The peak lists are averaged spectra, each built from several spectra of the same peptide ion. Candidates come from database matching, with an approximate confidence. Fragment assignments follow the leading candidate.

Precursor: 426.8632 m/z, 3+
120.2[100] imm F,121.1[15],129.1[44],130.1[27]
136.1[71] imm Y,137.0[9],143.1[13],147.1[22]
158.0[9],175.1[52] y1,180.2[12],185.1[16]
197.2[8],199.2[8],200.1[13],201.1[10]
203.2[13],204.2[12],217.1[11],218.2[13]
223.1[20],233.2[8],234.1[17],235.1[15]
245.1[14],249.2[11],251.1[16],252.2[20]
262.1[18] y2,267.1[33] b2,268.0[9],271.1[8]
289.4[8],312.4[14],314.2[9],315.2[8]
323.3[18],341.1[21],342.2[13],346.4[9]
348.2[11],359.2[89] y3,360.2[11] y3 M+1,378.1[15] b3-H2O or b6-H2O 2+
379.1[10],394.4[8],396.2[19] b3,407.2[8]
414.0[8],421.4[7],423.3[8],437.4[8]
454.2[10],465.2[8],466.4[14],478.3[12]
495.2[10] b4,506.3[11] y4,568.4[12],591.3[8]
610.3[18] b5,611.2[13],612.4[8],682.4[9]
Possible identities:
* HEEVDYFPSR [99%]
Modified residues: none
Chemical formula: C57H79N15O19
Calculated mass: 1277.5677 Da
Explained intensity: 40%
Bond coverage: 8 of 9
Organism: Zea mays

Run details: Sample origin: Zea mays. The technique used to fragment the peptides was HCD. Fragments were measured at unit resolution, so match them within 0.5 m/z.